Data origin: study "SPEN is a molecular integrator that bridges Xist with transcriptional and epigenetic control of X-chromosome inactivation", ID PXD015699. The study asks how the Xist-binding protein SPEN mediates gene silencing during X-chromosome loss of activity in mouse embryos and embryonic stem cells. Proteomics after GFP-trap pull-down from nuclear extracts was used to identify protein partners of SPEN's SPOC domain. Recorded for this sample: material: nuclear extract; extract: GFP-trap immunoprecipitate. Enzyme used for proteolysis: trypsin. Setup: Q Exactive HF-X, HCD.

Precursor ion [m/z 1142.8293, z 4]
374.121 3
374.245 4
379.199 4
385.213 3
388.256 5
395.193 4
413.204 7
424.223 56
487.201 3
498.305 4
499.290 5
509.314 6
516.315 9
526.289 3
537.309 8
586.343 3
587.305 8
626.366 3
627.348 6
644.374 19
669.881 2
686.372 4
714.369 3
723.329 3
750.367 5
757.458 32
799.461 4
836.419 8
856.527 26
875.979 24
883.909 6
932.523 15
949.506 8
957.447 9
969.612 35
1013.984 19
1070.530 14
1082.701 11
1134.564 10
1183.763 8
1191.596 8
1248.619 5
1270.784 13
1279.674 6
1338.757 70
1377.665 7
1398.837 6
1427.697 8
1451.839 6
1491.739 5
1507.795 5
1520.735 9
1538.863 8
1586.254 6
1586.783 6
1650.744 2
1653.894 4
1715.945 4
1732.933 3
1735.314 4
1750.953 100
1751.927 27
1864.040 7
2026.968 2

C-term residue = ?
K, lysine.

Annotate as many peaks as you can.
y3 388.256, y4 516.315, y5 644.374, y6 757.458, y7 856.527, y8 969.612, y9 1082.701, y10 1183.763, y11 1270.784, y12 1398.837, y15 1715.945, b3 379.199, b6 750.367, b15++ 883.909, b16++ 957.447, b17 2026.968, b17++ 1013.984, b18++ 1070.530, b19++ 1134.564, b21++ 1248.619, b23++ 1377.665, y4-H2O 498.305, y4-NH3 499.290, y5-NH3 627.348, y26-NH3++ 1507.795, b13-NH3 1520.735, b30-NH3++ 1735.314, internal DEE 374.121, internal FII 374.245

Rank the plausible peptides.
KYSEELKSSQDELNDFIIQLDEEVEGMQSTILVLQQQLK (confident)

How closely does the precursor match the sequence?
Theoretical m/z 1142.8296; mass error -0.2 ppm.